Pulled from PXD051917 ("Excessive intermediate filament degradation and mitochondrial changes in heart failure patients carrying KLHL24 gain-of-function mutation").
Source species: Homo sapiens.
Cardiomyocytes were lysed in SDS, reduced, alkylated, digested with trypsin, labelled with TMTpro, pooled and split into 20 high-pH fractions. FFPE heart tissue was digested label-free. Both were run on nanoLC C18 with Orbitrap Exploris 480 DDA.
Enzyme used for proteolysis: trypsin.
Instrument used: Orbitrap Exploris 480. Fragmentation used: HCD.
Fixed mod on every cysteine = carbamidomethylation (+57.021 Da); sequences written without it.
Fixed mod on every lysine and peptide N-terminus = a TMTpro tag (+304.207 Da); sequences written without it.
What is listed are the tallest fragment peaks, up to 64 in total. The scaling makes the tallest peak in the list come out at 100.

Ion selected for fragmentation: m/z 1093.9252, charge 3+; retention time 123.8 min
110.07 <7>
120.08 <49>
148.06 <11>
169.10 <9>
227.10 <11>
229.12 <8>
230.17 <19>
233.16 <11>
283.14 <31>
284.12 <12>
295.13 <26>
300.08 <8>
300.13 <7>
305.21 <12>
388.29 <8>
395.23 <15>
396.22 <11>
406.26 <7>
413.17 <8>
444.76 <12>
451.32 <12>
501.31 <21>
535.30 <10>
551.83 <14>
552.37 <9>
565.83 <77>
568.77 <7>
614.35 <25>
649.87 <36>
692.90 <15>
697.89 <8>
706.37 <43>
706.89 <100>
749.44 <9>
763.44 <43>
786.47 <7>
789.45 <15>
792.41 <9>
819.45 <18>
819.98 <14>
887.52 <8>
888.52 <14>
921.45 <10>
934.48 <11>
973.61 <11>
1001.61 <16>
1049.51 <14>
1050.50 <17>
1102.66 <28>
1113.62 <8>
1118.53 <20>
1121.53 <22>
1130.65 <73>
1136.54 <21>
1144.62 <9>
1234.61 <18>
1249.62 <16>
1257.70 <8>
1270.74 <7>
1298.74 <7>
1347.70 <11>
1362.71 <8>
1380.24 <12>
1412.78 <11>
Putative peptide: RAAGEVLEPANLLAEEKDEDLLFE (99%)
Modified residues: only the fixed ones; Theoretical neutral mass: 3278.7531 Da; Intensity explained: 63%; Bond coverage: 12 of 23; Protein: V-type proton ATPase subunit D (ATP6V1D, Q9Y5K8); Species: Homo sapiens; Measured neutral mass: 3278.754 Da
Fragment ions: [(120.08, "imm(F)"), (148.06, "y1"), (169.10, "internal PA"), (227.10, "internal EP"), (229.12, "internal EV"), (283.14, "internal PAN"), (295.13, "y2"), (305.21, "cleaved tag"), (395.23, "b5++"), (396.22, "internal PANL"), (444.76, "b6++"), (501.31, "b7++"), (565.83, "b8++"), (614.35, "b9++"), (649.87, "b10++"), (697.89, "b11-H2O++"), (706.89, "b11++"), (763.44, "b12++"), (789.45, "b5"), (792.41, "internal KDED"), (819.98, "b13++"), (888.52, "b6"), (973.61, "a7"), (1001.61, "b7"), (1102.66, "a8"), (1113.62, "b8-NH3"), (1130.65, "b8"), (1270.74, "a10"), (1298.74, "b10"), (1380.24, "b20++"), (1412.78, "b11")]